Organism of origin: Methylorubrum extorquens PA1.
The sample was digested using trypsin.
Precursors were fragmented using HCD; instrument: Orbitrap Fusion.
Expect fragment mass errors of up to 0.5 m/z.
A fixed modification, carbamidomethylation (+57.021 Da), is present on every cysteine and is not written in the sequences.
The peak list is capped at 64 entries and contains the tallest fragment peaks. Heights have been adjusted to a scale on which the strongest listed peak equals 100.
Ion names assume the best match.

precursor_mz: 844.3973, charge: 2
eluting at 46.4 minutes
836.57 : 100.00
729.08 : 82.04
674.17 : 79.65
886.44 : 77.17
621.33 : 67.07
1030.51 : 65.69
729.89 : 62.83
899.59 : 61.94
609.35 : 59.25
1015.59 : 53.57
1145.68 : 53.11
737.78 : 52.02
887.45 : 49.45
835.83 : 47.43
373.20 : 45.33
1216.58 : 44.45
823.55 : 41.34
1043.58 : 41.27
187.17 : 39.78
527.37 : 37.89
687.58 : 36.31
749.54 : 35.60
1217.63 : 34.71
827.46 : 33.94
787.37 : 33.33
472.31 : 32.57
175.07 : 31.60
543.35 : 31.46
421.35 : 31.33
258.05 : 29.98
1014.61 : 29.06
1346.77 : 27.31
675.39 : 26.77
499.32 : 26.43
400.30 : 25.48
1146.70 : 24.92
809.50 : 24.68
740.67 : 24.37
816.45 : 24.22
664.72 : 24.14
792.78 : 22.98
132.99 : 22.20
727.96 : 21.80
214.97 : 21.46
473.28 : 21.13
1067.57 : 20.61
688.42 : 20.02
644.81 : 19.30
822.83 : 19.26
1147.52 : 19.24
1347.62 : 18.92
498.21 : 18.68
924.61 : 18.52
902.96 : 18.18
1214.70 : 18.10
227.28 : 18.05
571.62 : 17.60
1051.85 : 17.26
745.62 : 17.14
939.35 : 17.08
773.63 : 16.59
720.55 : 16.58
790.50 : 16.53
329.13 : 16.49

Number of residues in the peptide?
The peptide has 14 residues.

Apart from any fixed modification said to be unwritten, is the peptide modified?
No.

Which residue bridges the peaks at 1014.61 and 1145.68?
It works out to 131.07, which fits methionine (M) (residue mass 131.04).

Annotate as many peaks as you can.
mz,ion
674.17,b6
886.44,y7
621.33,y5
1145.68,y9
737.78,y12^2+
887.45,y7 isotope
835.83,prec-H2O^2+
1216.58,y10
187.17,a2
749.54,y6
1217.63,y10 isotope
787.37,y13^2+
472.31,b4
175.07,y1
543.35,b5
421.35,y3
1014.61,y8
1146.70,y9 isotope
214.97,b2
1067.57,b9
939.35,b8

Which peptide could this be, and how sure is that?
DVQEAMQHQAEFVR
Est. probability: 0.99

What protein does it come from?
Granule-associated 20 kDa protein (gap20, Q8GPL9), residues 83 to 96 (other genes whose proteins hold it: 1).